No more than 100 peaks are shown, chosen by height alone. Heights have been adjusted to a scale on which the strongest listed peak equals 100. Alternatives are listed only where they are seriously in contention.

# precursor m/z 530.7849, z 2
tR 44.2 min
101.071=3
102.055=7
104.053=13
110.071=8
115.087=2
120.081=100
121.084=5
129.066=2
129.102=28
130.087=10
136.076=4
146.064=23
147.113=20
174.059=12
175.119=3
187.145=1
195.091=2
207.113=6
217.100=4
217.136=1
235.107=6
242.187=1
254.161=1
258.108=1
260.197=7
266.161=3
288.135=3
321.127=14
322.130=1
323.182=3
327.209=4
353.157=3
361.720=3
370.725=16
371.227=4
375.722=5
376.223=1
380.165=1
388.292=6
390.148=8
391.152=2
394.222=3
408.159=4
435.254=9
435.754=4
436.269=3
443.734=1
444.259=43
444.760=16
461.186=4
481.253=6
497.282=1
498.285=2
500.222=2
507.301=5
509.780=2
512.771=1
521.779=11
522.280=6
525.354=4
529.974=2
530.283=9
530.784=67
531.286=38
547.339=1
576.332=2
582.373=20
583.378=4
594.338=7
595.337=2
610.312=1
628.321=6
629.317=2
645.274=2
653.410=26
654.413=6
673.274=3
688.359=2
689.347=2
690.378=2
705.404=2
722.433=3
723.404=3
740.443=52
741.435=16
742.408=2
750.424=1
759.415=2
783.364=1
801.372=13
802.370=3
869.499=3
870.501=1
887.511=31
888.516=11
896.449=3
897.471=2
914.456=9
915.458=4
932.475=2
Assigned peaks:
imm. F: 120.081
p++: 530.784
y7+: 740.443
y8++: 444.259
p++ iso1: 531.286
y8+: 887.511
y1-H2O+: 129.102
y6+: 653.410
a1+: 146.064
y5+: 582.373
y1+: 147.113
y8++ iso1: 444.760
y7++: 370.725
b2+: 321.127
b7+: 801.372
imm. M: 104.053
b1+: 174.059
p-H2O++: 521.779
y8+ iso1: 888.516
y1-NH3+: 130.087
y8-H2O++: 435.254
b8+: 914.456
imm. H: 110.071
b3-H2O+: 390.148
y2+: 260.197
y3+: 388.292
p-H2O++ iso1: 522.280
y6+ iso1: 654.413
internal-FS-CO: 207.113
internal-FS: 235.107
imm. F iso1: 121.084
b8+ iso1: 915.458
y6++: 327.209
y4+: 525.354
b4-H2O+: 461.186
internal-FS-H2O: 217.100
y7++ iso1: 371.227
y5+ iso1: 583.378
b3+: 408.159
y8-H2O++ iso1: 435.754
b6+: 673.274
b7+ iso1: 802.370
internal-AGHK: 394.222
y8-H2O+: 869.499
internal-GHKI: 436.269
b8-H2O+: 896.449
internal-AG-CO: 101.071
internal-GHK: 323.182
internal-HK: 266.161
y7-H2O++: 361.720
y7-H2O+: 722.433
internal-SAGH: 353.157
internal-AG: 129.066
b3-H2O+ iso1: 391.152
y2-H2O+: 242.187
y8-H2O+ iso1: 870.501
b7-H2O+: 783.364
b2+ iso1: 322.130
a3+: 380.165
Sequence: (ac)-MFSAGHKIK [99%]
Theoretical neutral mass: 1059.5535 Da
Intensity explained: 86%
Bond coverage: 8 of 8
Order not fixed by the main ion series: none

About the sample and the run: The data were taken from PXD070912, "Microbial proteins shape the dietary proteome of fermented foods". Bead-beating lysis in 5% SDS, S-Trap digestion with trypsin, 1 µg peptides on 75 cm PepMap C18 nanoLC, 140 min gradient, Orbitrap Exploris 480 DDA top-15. Digestion enzyme: trypsin. Fragmentation was carried out by HCD, with Orbitrap Exploris 480 as the instrument.